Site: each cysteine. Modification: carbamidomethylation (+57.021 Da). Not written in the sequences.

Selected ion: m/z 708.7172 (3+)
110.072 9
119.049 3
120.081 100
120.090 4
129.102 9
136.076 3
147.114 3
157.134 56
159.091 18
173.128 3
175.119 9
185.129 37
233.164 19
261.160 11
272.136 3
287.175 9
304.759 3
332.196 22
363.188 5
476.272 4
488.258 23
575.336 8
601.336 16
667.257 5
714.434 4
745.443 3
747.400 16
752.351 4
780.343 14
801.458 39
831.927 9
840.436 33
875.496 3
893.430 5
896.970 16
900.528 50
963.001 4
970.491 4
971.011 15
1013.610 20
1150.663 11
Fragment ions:
m/z 175.12: y1 +R
m/z 488.26: y4 +AQN
m/z 601.34: y5 +I
m/z 714.43: y6 +L
m/z 801.46: y7 +S
m/z 900.53: y8 +V
m/z 1013.61: y9 +I
m/z 1150.66: y10 +H
m/z 747.40: y13++ +NND
m/z 840.44: y14++ +W
m/z 896.97: y15++ +L
m/z 185.13: b2 +AL
m/z 332.20: b3 +F
m/z 272.14: y2-NH3
m/z 831.93: y14-NH3++
m/z 157.13: a2
m/z 233.16: int(LF-CO)
m/z 261.16: int(LF)
m/z 110.07: immonium H
m/z 120.08: immonium F
m/z 159.09: immonium W
What it could be:
* ALFLWNNDHIVSLIAQNR (near certain)
Error: +1.0 ppm
Intensity explained: 83%
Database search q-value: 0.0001
Residues the ladder does not order: A1-L2, N6-D8, A15-N17

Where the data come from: Protein digestion was performed with trypsin. The instrument in this experiment was Q Exactive.